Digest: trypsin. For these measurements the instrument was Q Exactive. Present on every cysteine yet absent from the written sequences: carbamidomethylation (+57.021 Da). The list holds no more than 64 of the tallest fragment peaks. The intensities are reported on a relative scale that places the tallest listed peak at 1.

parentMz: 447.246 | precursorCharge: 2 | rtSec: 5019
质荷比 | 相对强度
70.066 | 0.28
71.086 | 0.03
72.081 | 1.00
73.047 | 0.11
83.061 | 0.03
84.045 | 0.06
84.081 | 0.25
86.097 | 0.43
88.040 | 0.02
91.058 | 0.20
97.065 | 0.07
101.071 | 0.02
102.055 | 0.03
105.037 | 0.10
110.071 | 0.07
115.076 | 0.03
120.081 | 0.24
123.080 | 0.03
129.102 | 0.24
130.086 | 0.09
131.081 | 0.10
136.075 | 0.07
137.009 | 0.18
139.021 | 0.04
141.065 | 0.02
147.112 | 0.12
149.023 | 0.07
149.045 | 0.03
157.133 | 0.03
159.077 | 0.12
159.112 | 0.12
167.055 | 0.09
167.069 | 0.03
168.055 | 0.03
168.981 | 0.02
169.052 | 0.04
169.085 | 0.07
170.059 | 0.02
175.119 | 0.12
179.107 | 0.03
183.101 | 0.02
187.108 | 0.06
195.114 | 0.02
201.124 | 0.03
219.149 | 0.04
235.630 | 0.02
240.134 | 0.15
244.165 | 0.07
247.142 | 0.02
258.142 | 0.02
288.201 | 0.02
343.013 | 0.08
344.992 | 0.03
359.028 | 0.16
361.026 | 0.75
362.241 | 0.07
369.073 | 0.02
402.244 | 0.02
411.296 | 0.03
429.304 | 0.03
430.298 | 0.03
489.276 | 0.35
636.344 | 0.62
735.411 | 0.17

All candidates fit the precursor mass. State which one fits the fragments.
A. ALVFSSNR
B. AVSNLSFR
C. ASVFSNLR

C: ASVFSNLR. Ion types: b and y; matched: 1 for A, 3 for B and 8 for C.

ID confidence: 0.99
Interpreted peaks:
72.081,imm(V)
86.097,imm(L/I)
120.081,imm(F)
131.081,a2
141.065,b2-18
159.077,b2
159.112,internal SV-28
175.119,y1
187.108,internal SV
219.149,internal VF-28
240.134,b3-18
247.142,internal VF
258.142,b3
288.201,y2
402.244,y3
489.276,y4
636.344,y5
735.411,y6